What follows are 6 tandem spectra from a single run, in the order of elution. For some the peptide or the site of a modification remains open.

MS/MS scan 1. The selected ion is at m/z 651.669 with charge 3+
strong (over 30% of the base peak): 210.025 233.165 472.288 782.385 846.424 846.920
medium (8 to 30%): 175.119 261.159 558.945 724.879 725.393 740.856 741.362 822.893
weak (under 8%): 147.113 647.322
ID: FIQDKEYERVGDPVTR at M+1
Estimated confidence: probable, 90%
Other contenders: none in contention
Organism: Pseudomonas putida
Assignments:
| m/z | ion |
|---|---|
| 175.119 | y1 |
| 233.165 | a2 |
| 261.159 | b2 |
| 472.288 | y4 |
| 724.879 | y12++ |
| 725.393 | y7-H2O |
| 740.856 | b12++ |
| 741.362 | b12++ iso1 |
| 782.385 | y13++ |
| 846.424 | y14++ |
| 846.920 | y14++ iso1 |

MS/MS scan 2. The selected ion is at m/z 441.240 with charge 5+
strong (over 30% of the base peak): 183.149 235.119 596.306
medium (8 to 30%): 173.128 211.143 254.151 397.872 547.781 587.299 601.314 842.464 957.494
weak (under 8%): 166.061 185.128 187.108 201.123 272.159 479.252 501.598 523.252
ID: IASITDVTPIPHN[Deamidated]GC[Carbamidomethyl]RPPKK
Estimated confidence: probable, 90%
Other contenders: none in contention
Organism: Pseudomonas putida
Assignments:
| m/z | ion |
|---|---|
| 173.128 | SI-CO internal |
| 183.149 | PI-CO internal |
| 185.128 | b2 |
| 201.123 | SI internal |
| 211.143 | PI internal |
| 235.119 | PH internal |
| 254.151 | b3-H2O |
| 272.159 | b3 |
| 397.872 | y10+++ |
| 479.252 | y8++ |
| 501.598 | y13+++ |
| 547.781 | y9++ |
| 596.306 | y10++ |
| 601.314 | b6 |
| 842.464 | y7 |
| 957.494 | y8 |

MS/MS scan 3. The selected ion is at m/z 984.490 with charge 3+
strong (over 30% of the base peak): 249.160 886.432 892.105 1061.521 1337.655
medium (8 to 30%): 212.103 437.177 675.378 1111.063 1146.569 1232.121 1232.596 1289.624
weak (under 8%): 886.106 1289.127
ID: YLPNGNAVTNLSLATSEQWTDKQSGQK at M+1
Estimated confidence: probable, 90%
Other contenders: none in contention
Organism: Pseudomonas putida
Assignments:
| m/z | ion |
|---|---|
| 212.103 | PN internal |
| 249.160 | a2 |
| 675.378 | y6 |
| 892.105 | y25+++ |
| 1061.521 | y19++ |
| 1111.063 | y20++ |
| 1146.569 | y21++ |
| 1232.121 | y23++ |
| 1289.127 | y24++ |
| 1289.624 | y24++ iso1 |
| 1337.655 | y25++ |

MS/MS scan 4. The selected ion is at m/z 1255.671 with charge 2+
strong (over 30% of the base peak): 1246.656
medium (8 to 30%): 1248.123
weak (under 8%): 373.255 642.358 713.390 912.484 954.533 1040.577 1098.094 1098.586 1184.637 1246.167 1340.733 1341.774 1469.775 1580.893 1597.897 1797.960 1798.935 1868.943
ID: AKDVLNAAEKEGVMVLQAGPDVVR at M+1
Estimated confidence: probable, 90%
Other contenders: none in contention
Organism: Pseudomonas putida
Assignments:
| m/z | ion |
|---|---|
| 373.255 | y3 |
| 642.358 | y6 |
| 713.390 | y7 |
| 912.484 | b9 |
| 954.533 | y9 |
| 1040.577 | b10 |
| 1098.094 | y21++ |
| 1098.586 | y21++ iso1 |
| 1184.637 | y11 |
| 1246.167 | precursor-H2O++ |
| 1246.656 | precursor-NH3++ |
| 1340.733 | y13 |
| 1469.775 | y14 |
| 1597.897 | y15 |
| 1797.960 | y17 |

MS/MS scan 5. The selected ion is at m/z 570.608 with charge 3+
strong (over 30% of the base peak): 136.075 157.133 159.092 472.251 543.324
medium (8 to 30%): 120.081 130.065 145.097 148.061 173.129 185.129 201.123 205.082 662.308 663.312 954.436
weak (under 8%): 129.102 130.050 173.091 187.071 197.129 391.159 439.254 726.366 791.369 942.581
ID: TAPVLETADFVSSWGE at M+1
Estimated confidence: favoured, 65%
Other contenders: none in contention
Assignments:
| m/z | ion |
|---|---|
| 120.081 | immonium F |
| 130.050 | y1-H2O |
| 145.097 | a2 |
| 148.061 | y1 |
| 159.092 | immonium W |
| 173.091 | b2 |
| 187.071 | y2-H2O |
| 205.082 | y2 |
| 391.159 | y3 |
| 439.254 | PVLE internal |

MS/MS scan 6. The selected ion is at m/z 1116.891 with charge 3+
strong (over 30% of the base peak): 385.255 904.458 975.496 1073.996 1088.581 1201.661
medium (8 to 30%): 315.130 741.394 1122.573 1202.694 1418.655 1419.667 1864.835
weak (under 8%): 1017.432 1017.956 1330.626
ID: VSMLDANDQLRSPEEYANLILAYNNGAPLR at M+1
Estimated confidence: uncertain, 50%
Other contenders: VSMLDANDQLRSPEEYAN[Deamidated]LILAYNNGAPLR, outside chance, 5%
Assignments, assuming the first:
| m/z | ion |
|---|---|
| 385.255 | y3 |
| 741.394 | y7 |
| 904.458 | y8 |
| 975.496 | y9 |
| 1073.996 | b19++ |
| 1088.581 | y10 |
| 1122.573 | y20-NH3++ |
| 1201.661 | y11 |
| 1330.626 | b12 |

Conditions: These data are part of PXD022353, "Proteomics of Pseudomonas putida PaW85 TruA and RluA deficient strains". Origin (species): Pseudomonas putida KT2440. Sample details: strain: PaW85 (KT2440 isogenic); material: whole cells; genotype: wild type; medium: M9 glucose + casamino acids; time: mid-log phase. The protease here was trypsin. Acquired on LTQ Orbitrap XL.